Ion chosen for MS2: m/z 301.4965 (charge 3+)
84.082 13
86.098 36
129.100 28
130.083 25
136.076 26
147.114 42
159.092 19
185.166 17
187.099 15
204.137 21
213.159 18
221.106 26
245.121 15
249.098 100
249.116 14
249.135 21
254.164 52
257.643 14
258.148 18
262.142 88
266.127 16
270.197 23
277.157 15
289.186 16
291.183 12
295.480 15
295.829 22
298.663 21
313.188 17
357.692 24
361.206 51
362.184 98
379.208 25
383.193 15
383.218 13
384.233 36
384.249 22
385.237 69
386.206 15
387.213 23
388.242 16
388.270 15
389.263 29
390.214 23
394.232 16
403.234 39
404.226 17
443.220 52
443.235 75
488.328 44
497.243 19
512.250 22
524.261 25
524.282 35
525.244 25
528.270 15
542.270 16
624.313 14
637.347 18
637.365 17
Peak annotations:
m/z 84.082: K-NH3 immonium
m/z 86.098: L/I immonium
m/z 129.100: y(1)-H2O
m/z 136.076: Y immonium
m/z 147.114: y(1)
m/z 249.098: b(2)-NH3
m/z 262.142: y(2)
m/z 266.127: b(2)
m/z 361.206: y(3)
m/z 362.184: b(3)-NH3
m/z 379.208: b(3)
m/z 524.261: y(4)
m/z 525.244: b(4)-NH3
m/z 542.270: b(4)
m/z 624.313: b(5)-NH3
m/z 637.347: y(5)
Candidate sequences:
- QHLYVDK (99%)
Mods: none
Chemical formula: C41H63N11O12
Cleavages seen: 5 of 6
Protein: Succinate--CoA ligase [ADP/GDP-forming] subunit alpha, mitochondrial (SUCLG1, P53597)
Observed mass: 901.468 Da

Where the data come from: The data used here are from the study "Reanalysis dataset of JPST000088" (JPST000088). Sampled organism(s): Homo sapiens. The protease here was trypsin. The instrument was TripleTOF 5600.